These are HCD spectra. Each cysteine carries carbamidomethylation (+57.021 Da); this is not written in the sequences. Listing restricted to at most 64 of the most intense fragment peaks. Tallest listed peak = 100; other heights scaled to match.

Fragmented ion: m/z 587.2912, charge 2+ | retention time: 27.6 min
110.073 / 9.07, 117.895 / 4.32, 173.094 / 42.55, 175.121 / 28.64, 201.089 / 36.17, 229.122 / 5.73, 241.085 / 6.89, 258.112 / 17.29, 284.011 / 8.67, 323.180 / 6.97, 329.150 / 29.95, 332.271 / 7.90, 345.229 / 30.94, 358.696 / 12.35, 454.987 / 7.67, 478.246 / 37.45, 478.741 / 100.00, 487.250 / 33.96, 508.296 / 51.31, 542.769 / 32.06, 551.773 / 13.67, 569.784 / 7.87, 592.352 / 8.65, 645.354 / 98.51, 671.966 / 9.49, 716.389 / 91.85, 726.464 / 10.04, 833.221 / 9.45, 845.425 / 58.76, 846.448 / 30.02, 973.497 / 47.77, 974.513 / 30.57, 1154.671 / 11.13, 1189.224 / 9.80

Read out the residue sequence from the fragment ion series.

The precursor ion at m/z 587.2912 carries charge 2+, so its neutral mass is 1172.568 Da.

Starting from water plus a proton (19.018), the y series reads from the C-terminus:
y1 175.121: +156.103 = R
y3 345.229: +170.108 = a gap consistent with A + V, or G + L/I
y4 508.296: +163.067 = Y
y5 645.354: +137.058 = H
y6 716.389: +71.035 = A
y7 845.425: +129.036 = E
y8 973.497: +128.072 = Q
Final y -> MH+: 200.08 = a gap consistent with A + E

The b series is read from the N-terminus and starts from a proton (1.007):
b2 201.089: +200.082 = a gap consistent with A + E
b3 329.150: +128.061 = Q

Sequence with mass gaps: <200.082>QEAHY<170.108>R.

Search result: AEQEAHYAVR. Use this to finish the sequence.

200.082 = AE (calculated 200.080)
170.108 = AV (calculated 170.106)
Its calculated mass is 1172.557 Da, and the precursor gives 1172.568.

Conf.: 0.99
Ion assignments:
| m/z | ion |
|---|---|
| 175.12 | y1 |
| 345.23 | y3 |
| 508.30 | y4 |
| 645.35 | y5 |
| 323.18 | y5 2+ |
| 716.39 | y6 |
| 358.70 | y6 2+ |
| 845.43 | y7 |
| 973.50 | y8 |
| 487.25 | y8 2+ |
| 551.77 | y9 2+ |
| 201.09 | b2 |
| 329.15 | b3 |
| 478.25 | y8-H2O 2+ |
| 478.74 | y8-NH3 2+ |
| 542.77 | y9-H2O 2+ |
| 173.09 | a2 |
| 258.11 | internal-EQ |
| 110.07 | imm H |